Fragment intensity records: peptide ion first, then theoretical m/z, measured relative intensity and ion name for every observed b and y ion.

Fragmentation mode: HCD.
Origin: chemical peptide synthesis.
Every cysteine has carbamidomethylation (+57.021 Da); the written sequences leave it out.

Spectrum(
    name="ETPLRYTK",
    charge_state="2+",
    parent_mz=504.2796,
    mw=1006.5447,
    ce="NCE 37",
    mzs=np.array([147.113,231.098,248.160,389.235,411.224,439.758,567.325,597.336,680.409,777.462,861.446,878.509]),
    intensities=np.array([13,7,5,75,4,7,13,2,22,100,3,2]),
    annotation=["y_1","b_2","y_2","y_6++","y_3","y_7++","y_4","b_5","y_5","y_6","b_7","y_7"]
)

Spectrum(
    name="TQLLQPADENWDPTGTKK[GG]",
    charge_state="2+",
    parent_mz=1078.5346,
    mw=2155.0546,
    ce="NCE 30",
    mzs=np.array([230.114,261.156,343.198,389.251,456.282,490.298,547.320,584.340,648.367,745.420,786.868,850.897,860.447,907.439,996.500,1046.526,1160.569,1289.612,1404.639,1475.676,1572.729,1700.787,1813.871]),
    intensities=np.array([91,5,100,8,27,3,9,10,2,88,13,2,14,1,2,5,6,7,4,3,64,1,2]),
    annotation=["b_2","y_1","b_3","y_2","b_4","y_3","y_4","b_5","y_5","y_6","y_13++","y_14++","y_7","y_15++","b_9","y_8","y_9","y_10","y_11","y_12","y_13","y_14","y_15"]
)

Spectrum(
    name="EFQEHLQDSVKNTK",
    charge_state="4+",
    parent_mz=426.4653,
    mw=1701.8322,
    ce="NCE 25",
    mzs=np.array([338.703,362.203,390.547,396.217,433.561,460.246,476.248,490.298,516.788,525.271,585.317,649.839,791.426]),
    intensities=np.array([47,7,53,13,100,27,67,20,47,33,27,7,13]),
    annotation=["y_6++","y_3","y_10+++","y_7++","y_11+++","y_8++","y_12+++","y_4","y_9++","y_13+++","y_10++","y_11++","y_7"]
)

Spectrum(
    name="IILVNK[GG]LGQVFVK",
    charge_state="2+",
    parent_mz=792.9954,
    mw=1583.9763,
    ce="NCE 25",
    mzs=np.array([147.113,227.175,246.181,340.259,393.250,439.328,492.318,573.835,620.377,623.369,677.398,679.911,736.453,790.482,795.509,908.593,1032.620,1146.663,1192.741,1245.731,1358.815,1438.878]),
    intensities=np.array([16,43,11,50,26,11,12,15,8,39,50,100,21,40,21,21,20,76,13,43,22,9]),
    annotation=["y_1","b_2","y_2","b_3","y_3","b_4","y_4","y_9++","y_5","y_10++","y_6","y_11++","y_12++","y_7","b_6","b_7","y_8","y_9","b_10","y_10","y_11","b_12"]
)

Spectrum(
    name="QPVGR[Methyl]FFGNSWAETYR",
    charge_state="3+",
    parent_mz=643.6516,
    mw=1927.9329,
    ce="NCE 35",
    mzs=np.array([175.119,226.119,325.187,338.182,439.230,452.245,568.273,639.310,802.884,825.389,852.418,900.944,903.484,912.421,1026.464,1083.485,1230.554,1377.622]),
    intensities=np.array([20,9,2,6,29,1,40,100,10,25,37,9,5,14,2,9,2,2]),
    annotation=["y_1","b_2","b_3","y_2","y_3","b_8++","y_4","y_5","y_13++","y_6","y_14++","y_15++","b_8","y_7","y_8","y_9","y_10","y_11"]
)

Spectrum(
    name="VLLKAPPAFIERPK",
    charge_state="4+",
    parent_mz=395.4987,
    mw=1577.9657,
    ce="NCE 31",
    mzs=np.array([147.113,213.160,244.166,311.718,319.855,321.700,326.244,352.206,395.235,400.267,418.584,430.753,454.339,456.278,479.279,493.973,525.376,527.806,529.309,563.324,622.429,627.372,642.393,789.462,860.499,957.552,1054.604,1125.641]),
    intensities=np.array([22,24,8,5,2,13,4,7,76,16,1,5,4,3,41,2,19,89,100,13,7,9,84,58,32,31,5,2]),
    annotation=["y_1","b_2","y_2","b_6++","y_8+++","y_5++","b_3","y_9+++","y_6++","y_3","y_11+++","y_7++","b_4","y_12+++","y_8++","y_13+++","b_5","y_9++","y_4","y_10++","b_6","y_11++","y_5","y_6","y_7","y_8","y_9","y_10"]
)

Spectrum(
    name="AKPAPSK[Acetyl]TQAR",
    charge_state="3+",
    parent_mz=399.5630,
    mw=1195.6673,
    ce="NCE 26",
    mzs=np.array([175.119,200.139,233.145,238.135,246.156,297.192,323.188,361.713,366.704,368.229,374.215,415.230,450.749,465.282,475.262,476.267,499.275,563.322,645.368,722.420,732.400,829.453,900.490]),
    intensities=np.array([11,29,3,7,16,4,6,3,2,13,37,95,9,1,100,17,26,6,17,5,20,36,5]),
    annotation=["y_1","b_2","b_5++","y_4++","y_2","b_3","y_5++","b_7++","y_6++","b_4","y_3","y_7++","y_8++","b_5","y_4","b_9++","y_9++","y_10++","y_5","b_7","y_6","y_7","y_8"]
)